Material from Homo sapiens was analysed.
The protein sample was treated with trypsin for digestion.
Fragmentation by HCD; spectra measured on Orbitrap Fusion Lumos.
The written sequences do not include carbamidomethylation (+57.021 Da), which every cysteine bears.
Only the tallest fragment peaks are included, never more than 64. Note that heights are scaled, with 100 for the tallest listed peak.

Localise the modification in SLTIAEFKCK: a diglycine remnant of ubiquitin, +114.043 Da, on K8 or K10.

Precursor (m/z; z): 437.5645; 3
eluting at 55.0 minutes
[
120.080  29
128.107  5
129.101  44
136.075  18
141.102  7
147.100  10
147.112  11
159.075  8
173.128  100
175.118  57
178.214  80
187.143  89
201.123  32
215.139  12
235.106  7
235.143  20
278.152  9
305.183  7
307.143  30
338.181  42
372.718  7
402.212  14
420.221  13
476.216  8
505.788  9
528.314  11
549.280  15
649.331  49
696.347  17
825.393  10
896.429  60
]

The modification is on K8: SLTIAEFK[+114.0429]CK. Modification at K8 explains y1 at 147.112 and y2 at 307.143; modification at K10 does not.

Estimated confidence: 99%
Peaks accounted for: 120.080 = immonium F, 129.101 = y1-18, 147.112 = y1, 173.128 = a2, 201.123 = b2, 307.143 = y2, 549.280 = y3, 696.347 = y4, 825.393 = y5, 896.429 = y6